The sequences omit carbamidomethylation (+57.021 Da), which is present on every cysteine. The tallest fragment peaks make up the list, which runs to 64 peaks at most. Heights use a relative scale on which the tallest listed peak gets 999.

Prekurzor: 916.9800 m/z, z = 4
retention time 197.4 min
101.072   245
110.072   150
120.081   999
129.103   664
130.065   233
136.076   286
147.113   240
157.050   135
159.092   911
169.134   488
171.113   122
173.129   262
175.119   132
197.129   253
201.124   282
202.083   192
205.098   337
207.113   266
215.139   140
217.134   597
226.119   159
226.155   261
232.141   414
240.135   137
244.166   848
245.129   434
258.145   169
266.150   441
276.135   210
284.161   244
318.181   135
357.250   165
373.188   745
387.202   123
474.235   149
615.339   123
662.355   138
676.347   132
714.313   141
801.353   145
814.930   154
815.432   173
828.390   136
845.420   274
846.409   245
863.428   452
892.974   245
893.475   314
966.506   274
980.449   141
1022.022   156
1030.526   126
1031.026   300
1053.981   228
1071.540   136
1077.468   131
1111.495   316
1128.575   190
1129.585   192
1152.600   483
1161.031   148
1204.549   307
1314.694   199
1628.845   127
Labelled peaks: 101.072 = imm Q | 120.081 = imm F | 129.103 = y1-H2O | 147.113 = y1 | 205.098 = b2 | 226.155 = y2-H2O | 240.135 = internal GLS-H2O | 244.166 = y2 | 258.145 = internal GLS | 266.150 = internal PVS-H2O | 284.161 = internal PVS | 318.181 = b3 | 357.250 = y3 | 373.188 = internal PFQ | 387.202 = b4-H2O | 474.235 = b5-H2O | 615.339 = y5 | 662.355 = b7 | 676.347 = internal PFQFGV | 814.930 = y14^2 | 815.432 = y14^2+i | 845.420 = b9-H2O | 846.409 = b9-NH3 | 863.428 = b9 | 892.974 = y16^2 | 893.475 = y16^2+i | 966.506 = y17^2 | 1022.022 = y18-NH3^2 | 1128.575 = b12-H2O | 1129.585 = b12-H2O+i | 1152.600 = y20^2 | 1314.694 = y11 | 1628.845 = y14
Matches:
1) FGLSSGLSNPVSLTPFQFGVSNLGQEEKKEELPK at M+1 | probable, 90%
Elemental formula: C165H259N41O53 | Bond coverage: 13 of 33 | Protein: Nuclear pore complex protein Nup153 (NUP153, P49790) | Protein positions: 983-1016 | Organism: Homo sapiens | Order taken from the database: F1-G2, S4-L7, S8-N9, P10-T14, P15-Q17, G19-V20, S21-L23, G24-K29

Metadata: Sample: Homo sapiens. Conditions of this sample: material: peripheral blood mononuclear cells; treatment: inflammatory stimulation; extract: nuclear proteins; method: Q Exactive LC-MS/MS. Digest: trypsin. Tandem mass spectra were obtained by HCD.